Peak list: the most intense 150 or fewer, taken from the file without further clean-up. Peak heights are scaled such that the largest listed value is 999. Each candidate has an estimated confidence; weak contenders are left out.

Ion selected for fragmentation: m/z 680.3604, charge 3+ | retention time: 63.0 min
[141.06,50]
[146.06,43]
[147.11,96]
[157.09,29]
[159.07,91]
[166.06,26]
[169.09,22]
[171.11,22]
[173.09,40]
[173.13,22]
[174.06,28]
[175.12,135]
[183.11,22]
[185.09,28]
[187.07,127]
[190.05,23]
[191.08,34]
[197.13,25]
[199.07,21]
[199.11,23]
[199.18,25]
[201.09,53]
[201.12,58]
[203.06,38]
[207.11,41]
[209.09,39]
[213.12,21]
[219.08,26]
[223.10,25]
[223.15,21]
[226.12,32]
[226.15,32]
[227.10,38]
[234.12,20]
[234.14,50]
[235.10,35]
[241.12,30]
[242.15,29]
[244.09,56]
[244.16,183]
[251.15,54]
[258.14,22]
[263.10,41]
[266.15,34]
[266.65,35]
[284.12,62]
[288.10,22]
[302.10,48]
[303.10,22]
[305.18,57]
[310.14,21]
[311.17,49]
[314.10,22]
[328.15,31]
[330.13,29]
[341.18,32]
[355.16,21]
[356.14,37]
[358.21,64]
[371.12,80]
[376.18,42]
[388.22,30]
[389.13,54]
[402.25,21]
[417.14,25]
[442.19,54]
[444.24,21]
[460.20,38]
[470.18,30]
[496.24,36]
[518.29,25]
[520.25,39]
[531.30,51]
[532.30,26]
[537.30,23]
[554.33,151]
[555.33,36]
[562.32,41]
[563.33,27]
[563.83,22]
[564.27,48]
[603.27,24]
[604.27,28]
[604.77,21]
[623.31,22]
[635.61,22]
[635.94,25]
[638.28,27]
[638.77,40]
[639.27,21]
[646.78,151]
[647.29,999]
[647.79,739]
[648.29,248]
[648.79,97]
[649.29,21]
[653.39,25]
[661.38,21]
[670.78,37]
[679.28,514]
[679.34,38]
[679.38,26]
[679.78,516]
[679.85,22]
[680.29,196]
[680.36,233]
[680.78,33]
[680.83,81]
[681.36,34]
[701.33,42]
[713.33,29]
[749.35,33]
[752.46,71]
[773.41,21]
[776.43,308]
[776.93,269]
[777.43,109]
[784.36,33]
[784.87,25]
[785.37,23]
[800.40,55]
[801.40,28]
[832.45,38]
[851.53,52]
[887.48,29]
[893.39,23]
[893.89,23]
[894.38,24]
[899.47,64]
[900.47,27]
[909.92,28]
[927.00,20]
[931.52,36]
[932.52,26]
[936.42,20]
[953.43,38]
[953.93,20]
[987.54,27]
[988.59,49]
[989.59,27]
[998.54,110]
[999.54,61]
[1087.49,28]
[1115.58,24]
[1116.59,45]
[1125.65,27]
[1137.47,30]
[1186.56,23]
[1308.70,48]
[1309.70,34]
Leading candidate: GEDSVPETVHHVVVPVNPK (strong, 90%)
Mods: none
Intensity explained: 22%
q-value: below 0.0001
Taxon: Sparus aurata
Observed mass: 2038.059 Da
Labelled peaks: 147.11 y1, 244.16 y2, 358.21 y3, 554.33 y5, 653.39 y6, 752.46 y7, 851.53 y8, 988.59 y9, 1125.65 y10, 776.43 y14^2, 927.00 y17^2, 187.07 b2, 302.10 b3, 389.13 b4, 226.15 y2-H2O, 341.18 y3-NH3, 537.30 y5-NH3, 371.12 b4-H2O, 470.18 b5-H2O, 159.07 a2, 310.14 internal-PET-H2O, 311.17 internal-PVN, 328.15 internal-PET, 564.27 internal-PETVH, 303.10 b3 isotope, 555.33 y5 isotope, 776.93 y14^2 isotope, 777.43 y14^2 2nd isotope, 989.59 y9 isotope

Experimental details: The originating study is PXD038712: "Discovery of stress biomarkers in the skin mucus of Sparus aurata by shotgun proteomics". Taxonomy: Sparus aurata. Sample details: material: skin mucus; treatment: hypoxia. Protease for the digest: trypsin. The instrument was Q Exactive.